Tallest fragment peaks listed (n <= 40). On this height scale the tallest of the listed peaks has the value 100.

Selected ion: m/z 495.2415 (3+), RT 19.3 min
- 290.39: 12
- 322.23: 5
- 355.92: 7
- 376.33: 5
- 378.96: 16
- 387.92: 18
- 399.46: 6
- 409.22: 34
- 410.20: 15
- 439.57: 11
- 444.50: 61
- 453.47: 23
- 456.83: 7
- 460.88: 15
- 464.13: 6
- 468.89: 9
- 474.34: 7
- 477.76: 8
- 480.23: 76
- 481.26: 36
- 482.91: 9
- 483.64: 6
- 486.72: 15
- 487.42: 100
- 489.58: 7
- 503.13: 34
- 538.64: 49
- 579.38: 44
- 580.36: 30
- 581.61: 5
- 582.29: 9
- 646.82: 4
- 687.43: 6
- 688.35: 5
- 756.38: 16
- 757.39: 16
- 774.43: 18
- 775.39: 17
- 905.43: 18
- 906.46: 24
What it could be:
1. [TMT6plex]-QAEESMVASM[Oxidation]R [confident, 99%]
Modified residues: a TMT 6/10/11-plex tag on the N-terminus and oxidation on M10; Calculated monoisotopic mass: 1482.7010 Da; Share of listed intensity explained: 56%; Protein match: ADP-ribosylation factor GTPase-activating protein 2 (ARFGAP2, Q8N6H7); Measured neutral mass: 1482.703 Da; Residues whose order the peaks leave open: Q1-E4, M10-R11
What each peak is: 322.23: y2, 409.22: y3, 480.23: y4, 579.38: y5, 290.39: y5^2, 355.92: y6^2, 399.46: y7^2, 687.43: b4, 774.43: b5, 387.92: b5^2, 905.43: b6, 453.47: b6^2, 503.13: b7^2, 538.64: b8^2, 756.38: b5-18, 378.96: b5-18^2, 444.50: b6-18^2, 489.58: precursor-18^3

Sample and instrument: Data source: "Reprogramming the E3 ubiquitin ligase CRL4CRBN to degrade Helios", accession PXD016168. The sample analysed here came from Homo sapiens. The enzyme used for digestion was trypsin. Acquisition: CID on Orbitrap Fusion Lumos. The fragment scans are low resolution (about ±0.5 m/z).